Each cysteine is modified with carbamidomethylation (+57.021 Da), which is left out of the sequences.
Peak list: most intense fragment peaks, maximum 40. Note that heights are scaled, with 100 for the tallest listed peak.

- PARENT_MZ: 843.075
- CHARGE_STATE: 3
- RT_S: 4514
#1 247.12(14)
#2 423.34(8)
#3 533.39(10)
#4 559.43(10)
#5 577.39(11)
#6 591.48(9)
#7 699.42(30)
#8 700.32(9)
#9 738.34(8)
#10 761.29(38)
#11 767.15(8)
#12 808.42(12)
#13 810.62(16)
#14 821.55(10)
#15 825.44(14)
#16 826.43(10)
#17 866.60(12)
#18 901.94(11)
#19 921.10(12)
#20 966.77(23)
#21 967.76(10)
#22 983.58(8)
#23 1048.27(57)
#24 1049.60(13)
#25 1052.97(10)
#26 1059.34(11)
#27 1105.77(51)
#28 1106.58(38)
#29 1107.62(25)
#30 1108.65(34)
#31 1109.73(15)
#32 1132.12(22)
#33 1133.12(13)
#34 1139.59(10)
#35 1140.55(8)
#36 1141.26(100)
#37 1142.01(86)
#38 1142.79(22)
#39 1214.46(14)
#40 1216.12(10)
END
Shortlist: {"VFADYEEYIKCQDKVSELYK": "99%"}
PTMs: only the fixed ones
Chemical formula: C115H171N25O37S
Explained intensity: 48%
Cleavages seen: 9 of 19
Species: Mus musculus
Order taken from the database: E7-D13, V15-E17, L18-K20
Interpreted peaks: 247.12: b2, 423.34: y3, 699.42: y11²⁺ or y16³⁺, 738.34: y6, 761.29: y18³⁺, 866.60: y7, 901.94: y14²⁺, 966.77: y15²⁺, 1048.27: y16²⁺, 1052.97: b17²⁺, 1105.77: y17²⁺, 1132.12: y18-H2O²⁺, 1141.26: y18²⁺, 1214.46: y19²⁺

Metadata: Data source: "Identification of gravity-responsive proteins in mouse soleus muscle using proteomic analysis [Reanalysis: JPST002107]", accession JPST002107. The sample was sourced from Mus musculus. The sample: strain: C57BL/6J; material: soleus muscle; treatment: spaceflight. Enzyme used for proteolysis: trypsin. MS instrument: LTQ Orbitrap Elite. Fragment masses are of low resolution, good to about 0.5 m/z.